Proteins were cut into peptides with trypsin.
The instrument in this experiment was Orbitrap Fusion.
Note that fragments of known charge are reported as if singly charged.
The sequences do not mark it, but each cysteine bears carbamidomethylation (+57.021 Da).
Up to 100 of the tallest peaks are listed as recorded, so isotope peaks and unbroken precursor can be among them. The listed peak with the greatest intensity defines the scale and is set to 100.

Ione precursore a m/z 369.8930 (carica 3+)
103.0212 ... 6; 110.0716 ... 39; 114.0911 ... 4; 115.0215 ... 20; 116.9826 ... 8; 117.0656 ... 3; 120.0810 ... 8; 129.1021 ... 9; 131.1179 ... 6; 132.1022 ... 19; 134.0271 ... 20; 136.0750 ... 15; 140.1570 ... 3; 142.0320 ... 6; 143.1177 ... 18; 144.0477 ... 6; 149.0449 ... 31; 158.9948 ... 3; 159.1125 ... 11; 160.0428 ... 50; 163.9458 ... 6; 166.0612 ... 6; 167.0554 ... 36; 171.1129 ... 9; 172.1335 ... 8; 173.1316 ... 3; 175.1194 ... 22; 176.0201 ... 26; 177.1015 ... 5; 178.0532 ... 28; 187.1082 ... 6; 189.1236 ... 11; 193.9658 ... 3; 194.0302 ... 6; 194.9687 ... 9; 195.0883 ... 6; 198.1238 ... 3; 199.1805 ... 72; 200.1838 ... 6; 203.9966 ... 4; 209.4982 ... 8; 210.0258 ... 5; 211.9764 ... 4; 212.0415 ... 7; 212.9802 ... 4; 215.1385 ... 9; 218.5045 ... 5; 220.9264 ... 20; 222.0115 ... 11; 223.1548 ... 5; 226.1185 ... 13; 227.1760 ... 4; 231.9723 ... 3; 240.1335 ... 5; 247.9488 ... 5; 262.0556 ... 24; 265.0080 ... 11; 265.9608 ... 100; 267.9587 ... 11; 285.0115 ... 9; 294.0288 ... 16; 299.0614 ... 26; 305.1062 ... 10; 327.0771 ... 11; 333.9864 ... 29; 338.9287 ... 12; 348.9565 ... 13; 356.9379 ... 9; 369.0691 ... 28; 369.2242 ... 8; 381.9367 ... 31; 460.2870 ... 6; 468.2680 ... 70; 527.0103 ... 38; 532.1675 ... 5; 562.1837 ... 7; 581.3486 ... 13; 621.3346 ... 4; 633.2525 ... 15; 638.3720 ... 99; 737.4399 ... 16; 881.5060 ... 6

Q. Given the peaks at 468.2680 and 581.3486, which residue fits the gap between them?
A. Peak-to-peak difference 113.0806; matches leucine or isoleucine (L/I), residue mass 113.0841.

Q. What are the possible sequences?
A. LIGSVGIGHVR
ID confidence: 99%

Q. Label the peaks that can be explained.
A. {"110.0716": "imm H", "175.1194": "y1", "199.1805": "a2", "200.1838": "a2 iso1", "227.1760": "b2", "468.2680": "y4", "581.3486": "y5", "638.3720": "y6", "737.4399": "y7", "881.5060": "y9"}

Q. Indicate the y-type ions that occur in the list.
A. y1, y4, y5, y6, y7 and y9.

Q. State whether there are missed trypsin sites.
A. It has none.

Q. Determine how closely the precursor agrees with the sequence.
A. Theoretical m/z 369.8926; mass error +1.0 ppm.

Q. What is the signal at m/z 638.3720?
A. m/z 638.3720: y6, the last 6 residues (GIGHVR), charge 1+.